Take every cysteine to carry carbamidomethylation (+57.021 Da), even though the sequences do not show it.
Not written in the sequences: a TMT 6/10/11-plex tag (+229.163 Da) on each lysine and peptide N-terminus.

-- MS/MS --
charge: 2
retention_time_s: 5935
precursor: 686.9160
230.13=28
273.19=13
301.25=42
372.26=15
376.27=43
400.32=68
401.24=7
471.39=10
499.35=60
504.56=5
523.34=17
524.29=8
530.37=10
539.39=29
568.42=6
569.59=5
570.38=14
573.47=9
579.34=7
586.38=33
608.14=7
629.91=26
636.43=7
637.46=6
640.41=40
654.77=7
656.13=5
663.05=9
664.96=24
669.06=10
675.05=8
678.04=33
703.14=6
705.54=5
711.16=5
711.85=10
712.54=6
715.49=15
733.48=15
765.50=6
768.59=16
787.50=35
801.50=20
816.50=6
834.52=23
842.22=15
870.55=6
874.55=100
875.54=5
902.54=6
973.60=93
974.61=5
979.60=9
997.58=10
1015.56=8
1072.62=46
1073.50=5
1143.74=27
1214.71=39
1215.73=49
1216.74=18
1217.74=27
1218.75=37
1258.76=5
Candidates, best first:
  AVVSFTYK, confident, 99%
Formula: C60[13C]8H107N11[15N]2O16
Calculated mass: 1371.8168 Da
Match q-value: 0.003
From protein: Protein TASOR (TASOR, Q9UK61)
Protein's organism: Homo sapiens
Precursor neutral mass: 1371.817 Da
Peak labels: 376.27 (y1) | 539.39 (y2) | 640.41 (y3) | 787.50 (y4) | 874.55 (y5) | 973.60 (y6) | 1072.62 (y7) | 301.25 (b1) | 400.32 (b2) | 499.35 (b3) | 586.38 (b4) | 733.48 (b5) | 834.52 (b6) | 997.58 (b7) | 568.42 (b4-H2O) | 715.49 (b5-H2O) | 816.50 (b6-H2O) | 979.60 (b7-H2O) | 273.19 (a1) | 372.26 (a2) | 471.39 (a3) | 705.54 (a5) | 678.04 (p-H2O(2+)) | 401.24 (b2+i) | 875.54 (y5+i) | 974.61 (y6+i) | 1073.50 (y7+i)

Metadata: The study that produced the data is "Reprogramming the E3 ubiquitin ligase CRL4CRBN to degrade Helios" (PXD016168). Species sampled: Homo sapiens. Experimental condition: run type: fraction series; strain: Jurkat; material: cells; health: T-cell acute lymphoblastic leukemia cell line; time: 4 hours; tmt channels: vehicle (DMSO) x3, ALV1 1 µM, ALV2 1 µM; fraction: 9. Digested with trypsin. Acquired on Orbitrap Fusion Lumos with CID. MS2 resolution: low (0.5 m/z tolerance).